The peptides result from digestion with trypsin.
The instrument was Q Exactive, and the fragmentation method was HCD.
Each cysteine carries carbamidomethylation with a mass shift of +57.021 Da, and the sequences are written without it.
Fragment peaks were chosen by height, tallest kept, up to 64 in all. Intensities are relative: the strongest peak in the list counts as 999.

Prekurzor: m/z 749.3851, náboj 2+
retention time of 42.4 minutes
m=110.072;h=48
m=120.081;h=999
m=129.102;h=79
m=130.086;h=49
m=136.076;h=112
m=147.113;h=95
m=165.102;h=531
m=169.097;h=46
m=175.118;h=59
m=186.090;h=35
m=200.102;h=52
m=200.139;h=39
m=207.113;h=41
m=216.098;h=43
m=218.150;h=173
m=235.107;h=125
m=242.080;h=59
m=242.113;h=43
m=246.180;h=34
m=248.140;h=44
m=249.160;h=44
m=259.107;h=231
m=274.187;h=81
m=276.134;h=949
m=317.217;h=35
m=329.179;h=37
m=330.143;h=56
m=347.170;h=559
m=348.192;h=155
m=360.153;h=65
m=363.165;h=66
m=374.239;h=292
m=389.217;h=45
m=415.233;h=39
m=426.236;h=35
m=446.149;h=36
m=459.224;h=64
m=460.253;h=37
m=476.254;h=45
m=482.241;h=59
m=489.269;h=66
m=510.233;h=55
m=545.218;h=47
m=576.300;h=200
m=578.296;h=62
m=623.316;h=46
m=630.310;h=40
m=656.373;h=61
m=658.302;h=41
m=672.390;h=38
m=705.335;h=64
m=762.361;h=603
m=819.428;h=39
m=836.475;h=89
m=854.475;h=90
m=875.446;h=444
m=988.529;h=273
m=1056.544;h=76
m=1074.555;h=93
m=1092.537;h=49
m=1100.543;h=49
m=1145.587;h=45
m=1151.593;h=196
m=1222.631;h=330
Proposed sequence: FQAYLLGESDGVAK, probability 0.99
Mods: none
Formula: C68H104N16O22
Precursor mass error: +3.0 ppm
Explained intensity: 74%
Bond coverage: 12 of 13
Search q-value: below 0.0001
Labelled peaks: 120.081 [imm. F] | 129.102 [y1-H2O+] | 130.086 [y1-NH3+] | 136.076 [imm. Y] | 147.113 [y1+] | 200.102 [internal-QA] | 200.139 [y2-H2O+] | 207.113 [internal-AY-CO] | 218.150 [y2+] | 235.107 [internal-AY] | 248.140 [a2+] | 259.107 [b2-NH3+] | 276.134 [b2+] | 317.217 [y3+] | 330.143 [b3-NH3+] | 347.170 [b3+] | 348.192 [internal-AYL] | 363.165 [internal-QAY] | 374.239 [y4+] | 482.241 [a4+] | 489.269 [y5+] | 510.233 [b4+] | 576.300 [y6+] | 623.316 [b5+] | 705.335 [y7+] | 762.361 [y8+] | 875.446 [y9+] | 988.529 [y10+] | 1151.593 [y11+] | 1222.631 [y12+]